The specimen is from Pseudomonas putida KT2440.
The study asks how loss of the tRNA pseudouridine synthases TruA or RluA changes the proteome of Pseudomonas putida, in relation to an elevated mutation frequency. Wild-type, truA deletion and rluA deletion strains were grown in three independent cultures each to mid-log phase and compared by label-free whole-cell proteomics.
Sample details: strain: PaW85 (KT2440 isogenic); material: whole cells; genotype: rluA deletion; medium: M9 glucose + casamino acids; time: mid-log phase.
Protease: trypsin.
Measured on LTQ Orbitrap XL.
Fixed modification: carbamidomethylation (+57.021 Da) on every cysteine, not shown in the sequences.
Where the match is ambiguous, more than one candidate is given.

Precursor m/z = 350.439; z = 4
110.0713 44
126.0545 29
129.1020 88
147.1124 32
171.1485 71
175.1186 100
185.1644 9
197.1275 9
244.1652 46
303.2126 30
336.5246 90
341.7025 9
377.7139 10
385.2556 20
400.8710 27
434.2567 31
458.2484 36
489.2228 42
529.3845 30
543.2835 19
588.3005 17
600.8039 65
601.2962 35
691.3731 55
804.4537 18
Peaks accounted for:
mz,ion
175.1186,y1
171.1485,a2
600.8039,y11 2+
691.3731,y6
110.0713,immonium H
303.2126,y2
400.8710,y11 3+
543.2835,y10 2+
804.4537,y7
ID: VVDGSHLASTEKR
How sure: 99%
Runners-up: nothing close
Molecular formula: C58H99N19O21; Monoisotopic mass: 1397.7263 Da; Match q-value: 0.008; Source protein: Transposase (PP_1865, Q877V8); Protein positions: 111-123; Measured neutral mass: 1397.727 Da; Residues whose order the peaks leave open: G4-H6, A8-E11